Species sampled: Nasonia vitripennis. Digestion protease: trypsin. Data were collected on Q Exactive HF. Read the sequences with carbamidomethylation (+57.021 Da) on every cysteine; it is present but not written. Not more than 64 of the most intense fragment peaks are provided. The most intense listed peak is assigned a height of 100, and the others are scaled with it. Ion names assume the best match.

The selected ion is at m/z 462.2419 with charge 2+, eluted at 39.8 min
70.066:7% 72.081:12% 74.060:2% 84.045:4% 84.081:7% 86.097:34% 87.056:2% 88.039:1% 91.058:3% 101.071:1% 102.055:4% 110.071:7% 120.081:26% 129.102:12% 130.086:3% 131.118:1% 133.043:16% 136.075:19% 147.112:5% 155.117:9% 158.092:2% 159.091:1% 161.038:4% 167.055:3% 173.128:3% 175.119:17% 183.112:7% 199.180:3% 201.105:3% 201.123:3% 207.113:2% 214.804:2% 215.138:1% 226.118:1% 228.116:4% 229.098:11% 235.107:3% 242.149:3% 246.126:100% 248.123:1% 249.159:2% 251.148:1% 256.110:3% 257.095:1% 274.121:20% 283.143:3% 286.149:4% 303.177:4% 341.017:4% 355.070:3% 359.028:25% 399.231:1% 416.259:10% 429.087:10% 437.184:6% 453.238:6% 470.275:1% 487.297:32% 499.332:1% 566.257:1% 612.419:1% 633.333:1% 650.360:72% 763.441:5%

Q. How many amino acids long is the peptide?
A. Peptide length = 7 residues.

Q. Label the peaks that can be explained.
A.
175.119	y1+
303.177	y2+
416.259	y3+
487.297	y4+
650.360	y5+
763.441	y6+
274.121	b2+
437.184	b3+
158.092	y1-NH3+
286.149	y2-NH3+
399.231	y3-NH3+
470.275	y4-NH3+
633.333	y5-NH3+
256.110	b2-H2O+
133.043	a1+
246.126	a2+
453.238	precursor-H2O++
207.113	internal-YA-CO
235.107	internal-YA
242.149	internal-LQ
84.045	imm. Q-NH3
86.097	imm. L/I
101.071	imm. Q
136.075	imm. Y

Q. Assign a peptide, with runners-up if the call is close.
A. CLYALQR
How sure: firm

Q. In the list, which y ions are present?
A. y1, y2, y3, y4, y5 and y6.

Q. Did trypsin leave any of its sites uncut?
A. No, none.

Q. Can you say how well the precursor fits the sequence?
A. Expected m/z 462.2420; deviation -0.2 ppm.

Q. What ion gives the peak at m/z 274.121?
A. At m/z 274.121 the ion is b2+, which denotes the first 2 residues (CL), charge 1+.